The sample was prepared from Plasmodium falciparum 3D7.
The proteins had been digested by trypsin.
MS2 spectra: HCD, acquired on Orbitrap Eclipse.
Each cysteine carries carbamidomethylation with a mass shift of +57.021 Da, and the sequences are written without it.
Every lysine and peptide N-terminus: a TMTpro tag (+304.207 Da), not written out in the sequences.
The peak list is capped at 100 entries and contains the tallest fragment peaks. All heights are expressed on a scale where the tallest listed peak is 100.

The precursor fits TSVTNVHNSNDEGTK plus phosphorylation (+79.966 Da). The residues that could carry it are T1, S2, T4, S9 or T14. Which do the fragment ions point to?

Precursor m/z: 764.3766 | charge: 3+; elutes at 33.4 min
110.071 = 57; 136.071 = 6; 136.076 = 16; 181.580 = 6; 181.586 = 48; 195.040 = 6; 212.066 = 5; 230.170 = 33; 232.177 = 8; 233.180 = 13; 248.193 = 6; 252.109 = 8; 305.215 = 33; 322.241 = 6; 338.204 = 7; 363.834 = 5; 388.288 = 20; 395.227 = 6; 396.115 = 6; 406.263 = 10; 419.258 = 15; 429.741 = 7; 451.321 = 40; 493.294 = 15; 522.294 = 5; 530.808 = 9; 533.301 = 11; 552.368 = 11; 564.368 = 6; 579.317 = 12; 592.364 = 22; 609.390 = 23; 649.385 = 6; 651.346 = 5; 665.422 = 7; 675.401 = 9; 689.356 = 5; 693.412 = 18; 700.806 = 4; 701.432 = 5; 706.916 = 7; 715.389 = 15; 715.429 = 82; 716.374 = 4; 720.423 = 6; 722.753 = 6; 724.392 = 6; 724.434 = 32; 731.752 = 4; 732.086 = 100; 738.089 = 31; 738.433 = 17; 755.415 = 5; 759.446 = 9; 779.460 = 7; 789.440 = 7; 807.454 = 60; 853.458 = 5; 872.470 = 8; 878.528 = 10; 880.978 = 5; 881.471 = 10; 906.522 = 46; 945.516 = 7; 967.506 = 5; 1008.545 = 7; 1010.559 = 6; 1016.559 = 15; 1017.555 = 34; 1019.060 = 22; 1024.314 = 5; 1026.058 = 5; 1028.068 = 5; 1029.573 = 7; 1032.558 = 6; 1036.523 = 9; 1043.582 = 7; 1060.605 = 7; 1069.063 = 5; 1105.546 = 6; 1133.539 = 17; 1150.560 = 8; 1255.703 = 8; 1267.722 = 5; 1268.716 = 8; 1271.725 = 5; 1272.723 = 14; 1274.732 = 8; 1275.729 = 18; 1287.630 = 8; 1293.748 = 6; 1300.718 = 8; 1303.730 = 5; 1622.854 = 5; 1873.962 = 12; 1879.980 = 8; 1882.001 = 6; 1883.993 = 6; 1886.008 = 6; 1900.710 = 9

With the modification at S9, the peptide reads TSVTNVHNS[+79.9663]NDEGTK. There is a fit between b4 at 693.412, b5 at 807.454 and b6 at 906.522 and S9, and none between b4 at 693.412, b5 at 807.454 and b6 at 906.522 and T4. S9 accounts for y2 at 552.368, y3 at 609.390 and y4 at 738.433, which T14 cannot do. Ion evidence (b4 at 693.412, b5 at 807.454 and b6 at 906.522) fits S9, not S2.

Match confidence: 0.99
Matched peaks: 110.071 [Imm-H] | 305.215 [cleaved tag] | 406.263 [b1] | 451.321 [y1] | 493.294 [b2] | 522.294 [b7 2+] | 552.368 [y2] | 564.368 [a3] | 579.317 [b8 2+] | 592.364 [b3] | 609.390 [y3] | 675.401 [b4-H2O] | 693.412 [b4] | 720.423 [y4-H2O] | 738.433 [y4] | 779.460 [a5] | 789.440 [b5-H2O] | 807.454 [b5] | 853.458 [y5] | 878.528 [a6] | 906.522 [b6] | 967.506 [y6] | 1036.523 [y7-H3PO4] | 1043.582 [b7] | 1150.560 [y8-H3PO4] | 1287.630 [y9-H3PO4]